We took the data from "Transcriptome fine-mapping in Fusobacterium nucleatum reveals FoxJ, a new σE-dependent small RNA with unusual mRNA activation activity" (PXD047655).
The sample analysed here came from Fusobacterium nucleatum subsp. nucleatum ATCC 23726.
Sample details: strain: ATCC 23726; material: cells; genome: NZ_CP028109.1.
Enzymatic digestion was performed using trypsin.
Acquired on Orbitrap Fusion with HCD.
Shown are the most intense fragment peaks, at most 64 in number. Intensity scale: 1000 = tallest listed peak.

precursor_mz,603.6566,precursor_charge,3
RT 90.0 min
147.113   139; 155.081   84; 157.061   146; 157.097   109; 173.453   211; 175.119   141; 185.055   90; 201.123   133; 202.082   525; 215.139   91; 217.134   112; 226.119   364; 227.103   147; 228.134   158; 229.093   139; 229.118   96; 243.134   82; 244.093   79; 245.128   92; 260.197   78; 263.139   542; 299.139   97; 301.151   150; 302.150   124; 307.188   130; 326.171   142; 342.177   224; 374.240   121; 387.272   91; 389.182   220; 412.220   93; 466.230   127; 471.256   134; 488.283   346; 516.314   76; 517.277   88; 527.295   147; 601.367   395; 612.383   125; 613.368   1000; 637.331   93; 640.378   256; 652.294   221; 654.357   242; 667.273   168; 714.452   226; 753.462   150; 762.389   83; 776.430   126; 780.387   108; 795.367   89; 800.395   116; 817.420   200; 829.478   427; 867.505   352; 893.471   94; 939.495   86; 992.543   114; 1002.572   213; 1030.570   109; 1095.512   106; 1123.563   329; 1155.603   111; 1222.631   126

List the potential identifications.
  SNVKPQYYDLLNNIK (confidence 99%)

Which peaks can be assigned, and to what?
ion	m/z
b2	202.082
y7	829.478
y5	601.367
y4	488.283
b6	654.357
y6	714.452
internal-LNN	342.177
internal-PQY	389.182
b7	817.420
internal-PQYYD	667.273
b3	301.151
y1	147.113
y4-NH3	471.256
y3	374.240
b7-NH3	800.395
y8	992.543
y9	1155.603
b9	1095.512
b4-NH3	412.220
b6-NH3	637.331
b2-NH3	185.055
internal-KPQY	517.277
y2	260.197
Probable co-eluting peptide: IREQLLNYYPEVIR, 3+, precursor 602.67. Ions: y1 175.119, y3 387.272, y4 516.314, b4 527.295, y5 613.368, b5 640.378, b6 753.462, y6 776.430, b7 867.505, y7 939.495, b8 1030.570